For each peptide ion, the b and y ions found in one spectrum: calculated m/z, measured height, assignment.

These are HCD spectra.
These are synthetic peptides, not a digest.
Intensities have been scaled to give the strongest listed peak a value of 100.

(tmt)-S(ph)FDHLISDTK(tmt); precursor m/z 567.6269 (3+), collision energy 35
909.407/2 = b(5)+
905.551/4 = y(6)+
796.323/17 = b(4)+
792.466/34 = y(5)+
679.382/68 = y(4)+
659.264/12 = b(3)+
612.779/1 = b(8)++
592.350/15 = y(3)+
555.265/2 = b(7)++
511.749/2 = b(6)++
477.323/30 = y(2)+
455.207/29 = b(5)++
398.665/100 = b(4)++
397.169/3 = b(1)+
376.276/17 = y(1)+

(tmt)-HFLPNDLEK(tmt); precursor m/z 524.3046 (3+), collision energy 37
953.504/6 = b(6)+
944.525/6 = y(6)+
847.472/16 = y(5)+
838.477/2 = b(5)+
733.429/22 = y(4)+
627.382/81 = b(3)+
618.402/28 = y(3)+
514.298/100 = b(2)+
505.318/87 = y(2)+
477.256/8 = b(6)++
472.766/7 = y(6)++
419.742/2 = b(5)++
376.276/57 = y(1)+
367.229/66 = b(1)+
362.721/1 = b(4)++
314.194/5 = b(3)++
257.652/8 = b(2)++

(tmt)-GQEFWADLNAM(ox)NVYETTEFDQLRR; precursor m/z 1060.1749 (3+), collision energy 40
1457.702/4 = y(11)+
1361.669/6 = b(10)+
1294.639/3 = y(10)+
1290.632/14 = b(9)+
1176.589/16 = b(8)+
1165.596/5 = y(9)+
1063.505/100 = b(7)+
963.501/4 = y(7)+
948.478/28 = b(6)+
877.441/40 = b(5)+
834.458/4 = y(6)+
778.889/4 = y(12)++
729.355/5 = y(11)++
691.361/92 = b(4)+
583.302/8 = y(9)++
572.363/24 = y(4)+
544.293/56 = b(3)+
532.778/7 = y(8)++
482.254/5 = y(7)++
417.733/7 = y(6)++
415.250/17 = b(2)+
331.220/4 = y(2)+
287.192/18 = b(1)+
286.685/33 = y(4)++
175.119/44 = y(1)+

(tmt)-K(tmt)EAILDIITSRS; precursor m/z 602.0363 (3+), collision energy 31
1217.674/3 = y(11)+
1128.703/2 = b(6)+
1088.631/8 = y(10)+
1017.594/9 = y(9)+
904.510/22 = y(8)+
900.592/3 = b(4)+
791.426/21 = y(7)+
787.508/3 = b(3)+
771.979/3 = b(10)++
728.463/8 = b(9)++
677.939/22 = b(8)++
676.399/42 = y(6)+
621.397/41 = b(7)++
564.855/100 = b(6)++
563.315/14 = y(5)+
507.342/21 = b(5)++
450.800/30 = b(4)++
450.231/8 = y(4)+
394.258/24 = b(3)++
358.739/16 = b(2)++
349.183/2 = y(3)+
294.218/4 = b(1)++

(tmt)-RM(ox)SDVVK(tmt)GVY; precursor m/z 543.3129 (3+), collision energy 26
1095.625/3 = y(8)+
893.566/68 = y(6)+
794.497/18 = y(5)+
723.929/13 = b(9)++
695.429/25 = y(4)+
674.395/10 = b(8)++
645.884/13 = b(7)++
533.307/7 = b(2)+
467.255/15 = b(6)++
417.721/12 = b(5)++
368.186/100 = b(4)++
193.639/3 = b(1)++
182.081/18 = y(1)+

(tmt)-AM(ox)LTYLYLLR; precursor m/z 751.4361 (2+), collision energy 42
1214.669/2 = b(8)+
1101.585/2 = b(7)+
1054.630/10 = y(8)+
941.545/10 = y(7)+
938.522/9 = b(6)+
840.498/24 = y(6)+
825.438/12 = b(5)+
677.434/5 = y(5)+
662.374/11 = b(4)+
564.350/8 = y(4)+
561.327/4 = b(3)+
448.243/8 = b(2)+
401.287/11 = y(3)+
301.207/47 = b(1)+
288.203/9 = y(2)+
175.119/100 = y(1)+